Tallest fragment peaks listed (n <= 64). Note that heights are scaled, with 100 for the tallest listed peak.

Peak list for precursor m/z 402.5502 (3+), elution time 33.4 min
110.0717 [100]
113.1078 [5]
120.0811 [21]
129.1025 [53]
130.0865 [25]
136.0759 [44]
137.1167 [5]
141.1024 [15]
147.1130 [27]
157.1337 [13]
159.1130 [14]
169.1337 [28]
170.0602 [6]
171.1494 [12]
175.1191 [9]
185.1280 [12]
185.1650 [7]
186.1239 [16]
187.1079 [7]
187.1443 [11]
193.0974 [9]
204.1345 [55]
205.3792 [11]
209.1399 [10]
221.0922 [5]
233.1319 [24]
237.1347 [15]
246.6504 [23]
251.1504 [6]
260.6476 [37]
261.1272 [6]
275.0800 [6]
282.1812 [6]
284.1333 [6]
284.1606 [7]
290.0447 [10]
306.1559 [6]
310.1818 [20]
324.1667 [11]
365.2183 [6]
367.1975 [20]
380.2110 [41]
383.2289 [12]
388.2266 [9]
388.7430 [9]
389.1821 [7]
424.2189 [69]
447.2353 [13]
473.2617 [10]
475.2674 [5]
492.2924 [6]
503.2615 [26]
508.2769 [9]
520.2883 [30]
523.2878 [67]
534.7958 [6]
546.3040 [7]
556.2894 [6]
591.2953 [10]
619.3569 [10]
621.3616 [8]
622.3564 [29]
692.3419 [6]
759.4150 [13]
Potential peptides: {"M(+15.99)LSVHVVGYGK": "99%"}
Protein match: Nardilysin (NRDC, O43847)
Species: Homo sapiens
Order taken from the database: M1-L2, S3-V4
Peak labels: 110.0717 (H immonium) | 129.1025 (y1-H2O+) | 130.0865 (y1-NH3+) | 136.0759 (Y immonium) | 147.1130 (y1+) | 186.1239 (y2-H2O+) | 187.1079 (y2-NH3+) | 193.0974 (GY-CO internal) | 204.1345 (y2+) | 209.1399 (VH-CO internal) | 221.0922 (GY internal) | 233.1319 (a2+) | 237.1347 (VH internal) | 261.1272 (b2+) | 284.1606 (b3-CH4SO+) | 306.1559 (SVH-H2O internal) | 324.1667 (SVH internal) | 367.1975 (y3+) | 380.2110 (y7++) | 383.2289 (b4-CH4SO+) | 424.2189 (y4+) | 473.2617 (y9++) | 520.2883 (b5-CH4SO+) | 523.2878 (y5+) | 619.3569 (b6-CH4SO+) | 622.3564 (y6+) | 759.4150 (y7+)

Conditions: The sample was taken from Homo sapiens. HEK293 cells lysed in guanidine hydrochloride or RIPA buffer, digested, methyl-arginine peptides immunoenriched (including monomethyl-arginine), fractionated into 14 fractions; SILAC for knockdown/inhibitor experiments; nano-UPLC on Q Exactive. Conditions of this sample: strain: HEK293; material: cells; method: SILAC labelling; fraction: 14. Peptides were produced with trypsin as the protease. The data were collected using HCD fragmentation.